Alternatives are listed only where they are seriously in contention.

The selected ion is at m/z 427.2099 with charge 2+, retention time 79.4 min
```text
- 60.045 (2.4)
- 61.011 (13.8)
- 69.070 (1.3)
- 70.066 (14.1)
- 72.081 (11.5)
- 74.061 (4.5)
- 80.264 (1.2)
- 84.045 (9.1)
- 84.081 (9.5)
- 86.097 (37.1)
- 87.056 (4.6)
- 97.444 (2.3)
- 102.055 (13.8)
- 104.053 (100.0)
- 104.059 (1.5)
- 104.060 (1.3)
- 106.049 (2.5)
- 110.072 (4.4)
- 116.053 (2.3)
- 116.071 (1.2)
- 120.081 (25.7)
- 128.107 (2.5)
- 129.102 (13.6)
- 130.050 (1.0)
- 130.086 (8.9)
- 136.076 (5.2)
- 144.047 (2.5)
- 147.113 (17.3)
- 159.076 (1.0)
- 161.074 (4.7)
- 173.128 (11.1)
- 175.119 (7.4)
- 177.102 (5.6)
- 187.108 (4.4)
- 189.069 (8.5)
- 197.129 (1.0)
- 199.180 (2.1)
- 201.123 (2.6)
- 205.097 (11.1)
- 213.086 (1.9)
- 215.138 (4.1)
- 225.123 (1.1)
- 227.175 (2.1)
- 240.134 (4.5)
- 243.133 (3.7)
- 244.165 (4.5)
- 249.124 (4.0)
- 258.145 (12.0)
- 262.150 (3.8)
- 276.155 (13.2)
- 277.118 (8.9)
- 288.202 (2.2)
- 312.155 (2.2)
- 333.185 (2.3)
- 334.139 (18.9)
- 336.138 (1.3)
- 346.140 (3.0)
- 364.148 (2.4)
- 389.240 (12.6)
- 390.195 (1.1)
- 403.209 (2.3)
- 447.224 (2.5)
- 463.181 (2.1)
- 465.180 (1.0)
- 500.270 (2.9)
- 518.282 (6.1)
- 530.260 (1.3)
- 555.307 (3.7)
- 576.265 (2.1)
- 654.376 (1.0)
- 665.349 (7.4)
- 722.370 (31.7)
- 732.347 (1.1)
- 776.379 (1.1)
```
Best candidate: MGFEIEK
Confidence: high
PTMs: none | Elemental formula: C38H60N8O12S | Calculated mass: 852.4051 Da | Mass error: +0.1 ppm | Cleavages seen: 6 of 6 | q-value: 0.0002 | Species: Mus musculus | Measured neutral mass: 852.405 Da | Order taken from the database: none
Annotated peaks: 84.045: immonium E-H2O | 84.081: immonium K-NH3 | 86.097: immonium L/I | 102.055: immonium E | 104.053: immonium M | 120.081: immonium F | 129.102: y1-H2O | 130.086: y1-NH3 | 147.113: y1 | 161.074: a2 | 177.102: GF-CO internal | 189.069: b2 | 205.097: GF internal | 215.138: EI-CO internal | 225.123: EI-H2O internal | 243.133: EI internal | 249.124: FE-CO internal | 258.145: y2-H2O | 276.155: y2 | 277.118: FE internal | 334.139: GFE internal | 336.138: b3 | 389.240: y3 | 447.224: GFEI internal | 465.180: b4 | 500.270: y4-H2O | 518.282: y4 | 665.349: y5 | 722.370: y6

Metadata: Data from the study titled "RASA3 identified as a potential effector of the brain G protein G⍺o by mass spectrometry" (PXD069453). Sample from Mus musculus. Conditions of this sample: material: whole brain lysate immunoprecipitate; treatment: anti-Gαo IP, GDP; dose: 100 µM nucleotide; extract: gel plug in-gel tryptic digest. Protease used: trypsin. Peptides were fragmented with HCD and the spectra were recorded on Q Exactive Plus.